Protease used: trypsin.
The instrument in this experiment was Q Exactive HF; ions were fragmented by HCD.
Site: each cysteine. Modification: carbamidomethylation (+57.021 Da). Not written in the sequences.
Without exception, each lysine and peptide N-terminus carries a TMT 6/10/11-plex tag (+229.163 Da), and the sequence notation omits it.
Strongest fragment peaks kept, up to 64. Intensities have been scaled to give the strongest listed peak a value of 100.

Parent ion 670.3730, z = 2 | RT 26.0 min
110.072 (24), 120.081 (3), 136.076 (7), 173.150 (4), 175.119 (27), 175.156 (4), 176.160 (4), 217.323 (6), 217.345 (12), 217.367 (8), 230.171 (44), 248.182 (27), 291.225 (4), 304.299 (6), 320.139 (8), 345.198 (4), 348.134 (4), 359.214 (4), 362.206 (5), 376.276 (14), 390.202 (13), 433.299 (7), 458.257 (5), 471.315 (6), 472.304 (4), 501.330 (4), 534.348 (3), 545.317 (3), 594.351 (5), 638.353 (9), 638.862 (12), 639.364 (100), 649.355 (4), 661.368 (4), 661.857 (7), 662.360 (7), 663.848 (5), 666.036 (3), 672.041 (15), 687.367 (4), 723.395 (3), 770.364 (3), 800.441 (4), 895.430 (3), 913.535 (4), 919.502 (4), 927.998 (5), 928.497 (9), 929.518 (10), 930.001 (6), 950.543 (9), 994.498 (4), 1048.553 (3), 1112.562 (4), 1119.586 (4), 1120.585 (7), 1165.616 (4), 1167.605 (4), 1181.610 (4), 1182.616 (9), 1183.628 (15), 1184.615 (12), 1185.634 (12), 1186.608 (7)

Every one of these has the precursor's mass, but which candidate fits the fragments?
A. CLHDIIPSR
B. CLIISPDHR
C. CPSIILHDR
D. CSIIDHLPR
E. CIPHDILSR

It's C: CPSIILHDR. Ion types: b and y; matched: 4 for A, 5 for B, 7 for C, 4 for D and 4 for E.

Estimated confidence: highly likely
Interpreted peaks: 110.07: H immonium, 175.12: y1+, 230.17: cleaved tag, 362.21: a1+, 390.20: b1+, 661.37: p-H2O++, 661.86: p-NH3++, 662.36: p-NH3++ iso1, 687.37: b4+, 800.44: b5+, 913.54: b6+, 950.54: y8+, 1165.62: b8+